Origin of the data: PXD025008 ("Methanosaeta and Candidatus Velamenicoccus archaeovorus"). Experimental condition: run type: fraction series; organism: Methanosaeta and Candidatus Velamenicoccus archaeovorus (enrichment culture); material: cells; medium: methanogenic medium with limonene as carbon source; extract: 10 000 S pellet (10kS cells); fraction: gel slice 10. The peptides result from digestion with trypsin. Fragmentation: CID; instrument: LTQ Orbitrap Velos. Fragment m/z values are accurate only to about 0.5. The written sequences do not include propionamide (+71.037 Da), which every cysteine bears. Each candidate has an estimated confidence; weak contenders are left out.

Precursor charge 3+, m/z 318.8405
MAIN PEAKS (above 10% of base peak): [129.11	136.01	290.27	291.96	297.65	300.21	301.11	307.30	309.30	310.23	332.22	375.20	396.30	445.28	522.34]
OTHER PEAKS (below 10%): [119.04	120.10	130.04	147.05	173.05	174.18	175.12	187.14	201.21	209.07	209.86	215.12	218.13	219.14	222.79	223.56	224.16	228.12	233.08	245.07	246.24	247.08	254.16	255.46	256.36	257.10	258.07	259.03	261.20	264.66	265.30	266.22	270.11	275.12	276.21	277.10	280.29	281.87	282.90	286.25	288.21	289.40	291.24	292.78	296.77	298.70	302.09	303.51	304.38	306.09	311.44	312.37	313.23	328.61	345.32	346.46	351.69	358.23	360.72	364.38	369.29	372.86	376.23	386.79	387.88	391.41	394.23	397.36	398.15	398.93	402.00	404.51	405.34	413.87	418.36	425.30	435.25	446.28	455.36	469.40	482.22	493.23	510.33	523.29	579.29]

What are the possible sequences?
YKAM[+15.9949]LNAK
Confidence: firm

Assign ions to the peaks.
y_1-H2O: 129.11
immonium Y: 136.01
y_2: 218.13
b_2: 291.96
b_5²⁺: 312.37
y_3: 332.22
y_7²⁺: 396.30
y_4: 445.28
y_4 M+1: 446.28

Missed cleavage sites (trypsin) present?
Total missed: 1 (after K2).